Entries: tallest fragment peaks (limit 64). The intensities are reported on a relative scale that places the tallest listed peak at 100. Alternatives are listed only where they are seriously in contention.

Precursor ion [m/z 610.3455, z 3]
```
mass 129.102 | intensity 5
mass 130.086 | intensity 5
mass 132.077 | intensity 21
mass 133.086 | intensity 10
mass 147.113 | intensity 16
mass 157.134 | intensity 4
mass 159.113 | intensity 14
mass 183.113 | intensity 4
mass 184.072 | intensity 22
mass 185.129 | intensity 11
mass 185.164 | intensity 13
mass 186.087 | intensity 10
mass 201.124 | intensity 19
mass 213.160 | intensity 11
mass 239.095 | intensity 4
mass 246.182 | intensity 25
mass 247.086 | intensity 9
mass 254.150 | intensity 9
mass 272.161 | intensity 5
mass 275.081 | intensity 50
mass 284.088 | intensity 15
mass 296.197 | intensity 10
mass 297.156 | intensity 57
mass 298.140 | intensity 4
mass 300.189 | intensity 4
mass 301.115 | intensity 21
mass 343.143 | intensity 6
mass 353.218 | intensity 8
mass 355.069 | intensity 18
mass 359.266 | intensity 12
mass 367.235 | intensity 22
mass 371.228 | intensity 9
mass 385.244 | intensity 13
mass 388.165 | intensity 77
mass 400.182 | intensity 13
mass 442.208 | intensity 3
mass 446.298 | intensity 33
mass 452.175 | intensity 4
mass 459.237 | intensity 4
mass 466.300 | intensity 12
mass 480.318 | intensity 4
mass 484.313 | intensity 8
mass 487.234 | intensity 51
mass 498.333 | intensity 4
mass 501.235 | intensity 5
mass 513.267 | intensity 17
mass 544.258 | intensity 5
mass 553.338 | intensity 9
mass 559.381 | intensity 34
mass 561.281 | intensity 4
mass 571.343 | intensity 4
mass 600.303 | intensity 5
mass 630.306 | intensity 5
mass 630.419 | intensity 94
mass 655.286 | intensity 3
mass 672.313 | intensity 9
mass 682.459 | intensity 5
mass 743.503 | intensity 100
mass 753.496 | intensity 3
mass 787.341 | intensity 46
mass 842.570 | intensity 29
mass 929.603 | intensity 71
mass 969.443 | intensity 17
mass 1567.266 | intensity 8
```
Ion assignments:
- y1 +K, 147.11
- y2 +V, 246.18
- y3 +I, 359.27
- y4 +S, 446.30
- y5 +L, 559.38
- y6 +A, 630.42
- y7 +L, 743.50
- y8 +V, 842.57
- y9 +S, 929.60
- b2 +[Carbamidomethyl]-GC[Carbamidomethyl], 275.08
- b3 +I, 388.17
- b4 +V, 487.23
- b5 +G, 544.26
- b6 +Q, 672.31
- b7 +D, 787.34
- y1-H2O, 129.10
- y1-NH3, 130.09
- b6-NH3, 655.29
- b9-H2O, 969.44
- a2, 247.09
- a4, 459.24
- int. LA-CO, 157.13
- int. LS-H2O, 183.11
- int. LA, 185.13
- int. IV-CO, 185.16
- int. GQ, 186.09
- int. LS, 201.12
- int. IV, 213.16
- int. ALS-H2O, 254.15
- int. ALS, 272.16
- int. GQD, 301.12
- int. SVLA, 371.23
- int. LALS, 385.24
- int. VGQD, 400.18
Proposed sequence: [Carbamidomethyl]-GC[Carbamidomethyl]IVGQDLSVLALSIVK (confidence 90%)
Modified residues: carbamidomethylation on the N-terminus and carbamidomethylation on C2; Monoisotopic mass: 1828.0128 Da; Bond coverage: 15 of 16; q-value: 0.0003; Source protein: 40S ribosomal protein S6 (BJF96_g298, A0A366NXJ3); Location: 99-115; Species: Verticillium dahliae; Neutral mass: 1828.015 Da

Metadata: Origin (species): Verticillium dahliae JR2. Conditions of this sample: strain: JR2; material: mycelium; medium: simulated xylem medium; time: 2 days; extract: GFP pull-down eluate. The proteins underwent trypsin digestion. Spectrometer: Q Exactive HF. Note that fragments of known charge are reported as if singly charged.